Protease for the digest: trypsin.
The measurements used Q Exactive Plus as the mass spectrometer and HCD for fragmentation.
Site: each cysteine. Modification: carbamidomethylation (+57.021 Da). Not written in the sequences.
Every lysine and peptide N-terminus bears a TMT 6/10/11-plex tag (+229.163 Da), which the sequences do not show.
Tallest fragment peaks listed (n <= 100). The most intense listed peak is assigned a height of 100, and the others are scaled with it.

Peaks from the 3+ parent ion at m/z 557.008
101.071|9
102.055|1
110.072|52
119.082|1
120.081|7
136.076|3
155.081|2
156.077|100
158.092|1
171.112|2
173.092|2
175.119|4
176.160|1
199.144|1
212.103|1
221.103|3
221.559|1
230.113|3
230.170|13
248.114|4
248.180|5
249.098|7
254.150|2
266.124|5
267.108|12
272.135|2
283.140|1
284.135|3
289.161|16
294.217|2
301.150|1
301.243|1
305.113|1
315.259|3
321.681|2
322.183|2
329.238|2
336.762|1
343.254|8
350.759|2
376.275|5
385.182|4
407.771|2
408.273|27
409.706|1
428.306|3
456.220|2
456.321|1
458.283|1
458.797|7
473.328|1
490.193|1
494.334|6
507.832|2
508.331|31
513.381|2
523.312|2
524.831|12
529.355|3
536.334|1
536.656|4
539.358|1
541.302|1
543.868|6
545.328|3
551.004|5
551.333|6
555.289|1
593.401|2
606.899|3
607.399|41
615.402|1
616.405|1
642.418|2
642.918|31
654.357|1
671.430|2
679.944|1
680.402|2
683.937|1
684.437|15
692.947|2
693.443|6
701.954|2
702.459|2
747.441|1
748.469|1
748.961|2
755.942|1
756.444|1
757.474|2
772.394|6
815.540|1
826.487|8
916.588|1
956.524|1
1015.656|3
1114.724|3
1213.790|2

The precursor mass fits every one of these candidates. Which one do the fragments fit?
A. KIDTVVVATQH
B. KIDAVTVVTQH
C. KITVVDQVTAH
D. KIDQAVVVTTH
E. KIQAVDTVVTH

Candidate A: KIDTVVVATQH.

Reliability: 99%
Peak assignments:
156.077: y1
110.072: imm(H)
607.399: b7^2
642.918: b8^2
508.331: b5^2
408.273: b3^2
684.437: b9-H2O^2
230.170: whole tag
267.108: y2-NH3
101.071: imm(Q)
458.797: b4^2
551.333: precursor-NH3^3
693.443: b9^2
266.124: y2-H2O
551.004: precursor-H2O^3
385.182: y3
284.135: y2
1114.724: b6
1015.656: b5
230.113: internal TQ
757.474: b10^2
294.217: b1^2
456.220: y4
155.081: internal AT-H2O
173.092: internal AT
748.961: b10-NH3^2
171.112: internal VA
350.759: b2^2
1213.790: b7
748.469: b10-H2O^2
212.103: internal TQ-H2O
199.144: internal VV
916.588: b4
301.150: internal ATQ
555.289: y5
815.540: b3
283.140: internal ATQ-H2O
654.357: y6